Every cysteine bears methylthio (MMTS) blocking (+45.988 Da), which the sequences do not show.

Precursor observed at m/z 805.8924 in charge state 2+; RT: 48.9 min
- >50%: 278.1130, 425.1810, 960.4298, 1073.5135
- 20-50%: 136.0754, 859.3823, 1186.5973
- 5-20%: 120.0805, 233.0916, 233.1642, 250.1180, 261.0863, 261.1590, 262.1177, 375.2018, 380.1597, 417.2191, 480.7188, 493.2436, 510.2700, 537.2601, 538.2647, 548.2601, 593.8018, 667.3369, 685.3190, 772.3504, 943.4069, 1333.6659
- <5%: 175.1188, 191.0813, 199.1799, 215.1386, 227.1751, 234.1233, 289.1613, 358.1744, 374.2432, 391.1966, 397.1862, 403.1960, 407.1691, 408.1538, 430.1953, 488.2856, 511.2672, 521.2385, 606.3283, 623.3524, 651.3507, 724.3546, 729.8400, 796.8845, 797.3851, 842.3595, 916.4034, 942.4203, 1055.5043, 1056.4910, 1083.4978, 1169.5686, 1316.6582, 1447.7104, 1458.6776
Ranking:
1) YNFLITSSHMQNR (confidence 0.99)
Modifications: none | Molecular formula: C70H107N21O21S | Calculated mass: 1609.7671 Da | Cleavages seen: 12 of 12 | Neutral mass: 1609.770 Da | Order not shown by the fragments: none
Assigned peaks: y1 at 175.1188; y2 at 289.1613; y3 at 417.2191; y4 at 548.2601; y5 at 685.3190; y6 at 772.3504; y7 at 859.3823; y7++ at 430.1953; y8 at 960.4298; y8++ at 480.7188; y9 at 1073.5135; y9++ at 537.2601; y10 at 1186.5973; y10++ at 593.8018; y11 at 1333.6659; y11++ at 667.3369; y12 at 1447.7104; y12++ at 724.3546; b2 at 278.1130; b3 at 425.1810; b4 at 538.2647; b5 at 651.3507; y7-NH3 at 842.3595; y8-H2O at 942.4203; y8-NH3 at 943.4069; y9-H2O at 1055.5043; y9-NH3 at 1056.4910; y10-NH3 at 1169.5686; b2-NH3 at 261.0863; b3-H2O at 407.1691; b3-NH3 at 408.1538; b4-NH3 at 521.2385; a2 at 250.1180; a3 at 397.1862; a4 at 510.2700; a5 at 623.3524; p-H2O++ at 796.8845; int. LI-CO at 199.1799; int. IT at 215.1386; int. LI at 227.1751; int. FL-CO at 233.1642; int. NF-CO at 234.1233; int. FL at 261.1590; int. NF at 262.1177; int. FLI at 374.2432; int. NFL at 375.2018; int. NFLI at 488.2856; imm F at 120.0805; imm Y at 136.0754; p-H2O++ isotope at 797.3851

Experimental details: Proteins were subjected to digestion with trypsin. These are HCD spectra.